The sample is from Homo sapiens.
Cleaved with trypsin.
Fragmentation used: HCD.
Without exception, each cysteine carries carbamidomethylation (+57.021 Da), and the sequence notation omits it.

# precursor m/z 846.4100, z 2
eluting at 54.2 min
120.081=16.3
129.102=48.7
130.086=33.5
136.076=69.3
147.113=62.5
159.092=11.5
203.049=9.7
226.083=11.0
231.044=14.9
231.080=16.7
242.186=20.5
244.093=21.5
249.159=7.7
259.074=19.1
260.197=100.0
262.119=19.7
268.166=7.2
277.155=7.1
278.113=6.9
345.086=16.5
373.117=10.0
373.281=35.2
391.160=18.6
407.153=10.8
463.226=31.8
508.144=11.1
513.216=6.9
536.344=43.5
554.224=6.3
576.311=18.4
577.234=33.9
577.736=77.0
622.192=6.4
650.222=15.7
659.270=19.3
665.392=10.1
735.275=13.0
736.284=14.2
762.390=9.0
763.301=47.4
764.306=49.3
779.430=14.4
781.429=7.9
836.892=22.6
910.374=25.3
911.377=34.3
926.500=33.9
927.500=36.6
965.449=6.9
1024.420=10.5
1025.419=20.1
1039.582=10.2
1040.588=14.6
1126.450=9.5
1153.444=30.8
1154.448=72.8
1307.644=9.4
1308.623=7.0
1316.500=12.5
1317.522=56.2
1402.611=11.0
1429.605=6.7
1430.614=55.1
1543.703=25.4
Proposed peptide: MENYNIFNEYILK picked at isotope +1 (strong, 85%)
Intensity explained: 38% | Source protein: Thyrotropin-releasing hormone-degrading ectoenzyme (TRHDE, Q9UKU6) | Protein positions: 816-828 | Observed mass: 1690.805 Da (M+1 peak) | Order not fixed by the main ion series: M1-N5
Peak identities:
120.081=16.3 <imm F>
129.102=48.7 <y1-H2O>
130.086=33.5 <y1-NH3>
136.076=69.3 <imm Y>
147.113=62.5 <y1>
159.092=11.5 <?>
203.049=9.7 <?>
226.083=11.0 <?>
231.044=14.9 <?>
231.080=16.7 <?>
242.186=20.5 <y2-H2O>
244.093=21.5 <?>
249.159=7.7 <?>
259.074=19.1 <?>
260.197=100.0 <y2>
262.119=19.7 <?>
268.166=7.2 <?>
277.155=7.1 <?>
278.113=6.9 <?>
345.086=16.5 <?>
373.117=10.0 <?>
373.281=35.2 <y3>
391.160=18.6 <FNE internal>
407.153=10.8 <ENY internal>
463.226=31.8 <?>
508.144=11.1 <?>
513.216=6.9 <?>
536.344=43.5 <y4>
554.224=6.3 <FNEY internal>
576.311=18.4 <?>
577.234=33.9 <?>
577.736=77.0 <?>
622.192=6.4 <?>
650.222=15.7 <?>
659.270=19.3 <?>
665.392=10.1 <y5>
735.275=13.0 <?>
736.284=14.2 <?>
762.390=9.0 <?>
763.301=47.4 <?>
764.306=49.3 <?>
779.430=14.4 <y6>
781.429=7.9 <?>
836.892=22.6 <?>
910.374=25.3 <?>
911.377=34.3 <?>
926.500=33.9 <y7>
927.500=36.6 <y7 iso1>
965.449=6.9 <?>
1024.420=10.5 <?>
1025.419=20.1 <?>
1039.582=10.2 <y8>
1040.588=14.6 <y8 iso1>
1126.450=9.5 <?>
1153.444=30.8 <?>
1154.448=72.8 <?>
1307.644=9.4 <?>
1308.623=7.0 <?>
1316.500=12.5 <?>
1317.522=56.2 <?>
1402.611=11.0 <?>
1429.605=6.7 <?>
1430.614=55.1 <?>
1543.703=25.4 <?>